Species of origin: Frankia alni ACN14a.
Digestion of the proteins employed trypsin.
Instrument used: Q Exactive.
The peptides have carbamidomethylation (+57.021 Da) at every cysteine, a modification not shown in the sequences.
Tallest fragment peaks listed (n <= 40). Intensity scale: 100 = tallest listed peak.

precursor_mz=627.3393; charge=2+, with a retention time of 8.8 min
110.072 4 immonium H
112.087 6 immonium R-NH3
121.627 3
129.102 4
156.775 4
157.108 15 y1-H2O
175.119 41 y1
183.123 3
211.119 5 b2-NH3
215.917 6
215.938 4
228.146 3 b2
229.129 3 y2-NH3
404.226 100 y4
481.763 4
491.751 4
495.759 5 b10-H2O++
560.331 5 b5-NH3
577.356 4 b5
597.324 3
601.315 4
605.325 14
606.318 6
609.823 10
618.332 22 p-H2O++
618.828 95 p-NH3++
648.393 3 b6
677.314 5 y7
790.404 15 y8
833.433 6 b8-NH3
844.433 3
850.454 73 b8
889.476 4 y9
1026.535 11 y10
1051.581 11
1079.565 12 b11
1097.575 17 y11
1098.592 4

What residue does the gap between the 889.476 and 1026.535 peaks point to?
For a gap of 137.059, the match is histidine (H), with residue mass 137.059.

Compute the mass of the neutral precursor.
Taking the proton mass 1.00728 off the m/z and then multiplying by 2 gives 1252.664 Da.

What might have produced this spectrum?
RAHVLASDGTAR - 0.99

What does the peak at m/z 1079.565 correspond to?
For m/z 1079.565, the assignment is b11: the first 11 residues (RAHVLASDGTA), charge 1+.

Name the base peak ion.
m/z 404.226: y4, the last 4 residues (GTAR), charge 1+.